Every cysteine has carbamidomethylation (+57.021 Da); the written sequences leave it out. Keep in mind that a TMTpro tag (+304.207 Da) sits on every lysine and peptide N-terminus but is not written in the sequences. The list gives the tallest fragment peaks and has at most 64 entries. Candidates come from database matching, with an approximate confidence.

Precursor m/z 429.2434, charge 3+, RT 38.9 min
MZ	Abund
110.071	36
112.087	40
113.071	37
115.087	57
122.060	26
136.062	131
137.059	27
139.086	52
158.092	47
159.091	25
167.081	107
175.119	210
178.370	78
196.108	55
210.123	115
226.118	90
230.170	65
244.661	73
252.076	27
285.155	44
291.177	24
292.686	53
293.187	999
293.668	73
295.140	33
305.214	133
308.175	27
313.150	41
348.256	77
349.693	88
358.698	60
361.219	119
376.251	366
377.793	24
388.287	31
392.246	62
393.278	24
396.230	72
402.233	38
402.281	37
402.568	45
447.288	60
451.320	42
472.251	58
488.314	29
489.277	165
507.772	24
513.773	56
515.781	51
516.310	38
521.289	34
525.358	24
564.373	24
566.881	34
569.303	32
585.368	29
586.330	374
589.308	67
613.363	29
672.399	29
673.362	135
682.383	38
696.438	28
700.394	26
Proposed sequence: AAS(-h2o)PSPQSVR
Estimated confidence: 0.90
Mods: dehydration on S3
Molecular formula: C49[13C]7H93N15[15N]2O17
Theoretical neutral mass: 1284.7111 Da
Mass error: -2.1 ppm
Backbone bonds with an ion: 8 of 9
Neutral mass: 1284.708 Da
Ions assigned: 112.087 [immonium R-17] | 158.092 [y1-17] | 175.119 [y1] | 285.155 [y5-17^2+] | 293.668 [y5^2+] | 295.140 [internal SPQ-18] | 305.214 [cleaved tag] | 313.150 [internal SPQ] | 348.256 [a1] | 361.219 [y3] | 376.251 [b1] | 447.288 [b2] | 472.251 [y4-17] | 488.314 [a3] | 489.277 [y4] | 516.310 [b3] | 569.303 [y5-17] | 585.368 [a4] | 586.330 [y5] | 613.363 [b4] | 672.399 [a5] | 673.362 [y6] | 682.383 [b5-18] | 700.394 [b5]

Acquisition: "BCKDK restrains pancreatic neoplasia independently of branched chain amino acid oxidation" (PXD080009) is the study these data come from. The sample was prepared from Mus musculus. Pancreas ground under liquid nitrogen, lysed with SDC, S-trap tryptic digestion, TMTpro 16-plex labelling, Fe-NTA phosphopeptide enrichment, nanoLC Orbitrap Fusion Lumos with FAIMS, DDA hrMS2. The sample: material: pancreas tissue; extract: phosphopeptide enrichment (Fe-NTA). The proteins underwent trypsin digestion. The measurements used Orbitrap Fusion Lumos as the mass spectrometer and HCD for fragmentation.